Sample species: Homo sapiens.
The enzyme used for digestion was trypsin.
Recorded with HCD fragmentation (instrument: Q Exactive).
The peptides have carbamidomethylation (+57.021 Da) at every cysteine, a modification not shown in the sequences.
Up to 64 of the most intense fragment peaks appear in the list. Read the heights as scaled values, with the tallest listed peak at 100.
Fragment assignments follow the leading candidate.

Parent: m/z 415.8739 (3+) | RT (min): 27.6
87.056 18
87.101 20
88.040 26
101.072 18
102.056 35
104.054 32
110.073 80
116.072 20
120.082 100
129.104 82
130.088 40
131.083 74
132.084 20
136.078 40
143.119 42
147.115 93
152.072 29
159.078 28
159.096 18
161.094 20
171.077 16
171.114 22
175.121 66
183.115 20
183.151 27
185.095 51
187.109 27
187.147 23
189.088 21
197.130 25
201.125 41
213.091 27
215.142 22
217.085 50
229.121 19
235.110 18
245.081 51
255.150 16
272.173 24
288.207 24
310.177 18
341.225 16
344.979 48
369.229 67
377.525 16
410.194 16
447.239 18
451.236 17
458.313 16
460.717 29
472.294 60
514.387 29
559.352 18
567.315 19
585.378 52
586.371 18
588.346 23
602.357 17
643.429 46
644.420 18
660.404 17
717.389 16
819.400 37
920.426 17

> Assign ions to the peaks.
147.12: y1 +K
310.18: y2 +Y
447.24: y3 +H
410.19: y6^2 +GEW
920.43: y7 +T
460.72: y7^2
377.53: y9^3 +PL
213.09: b2 +DP
129.10: y1-H2O
130.09: y1-NH3
88.04: a1
185.10: a2
102.06: imm. E
110.07: imm. H
136.08: imm. Y

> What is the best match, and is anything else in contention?
1. DPLTGEWHYK (near certain, 99%)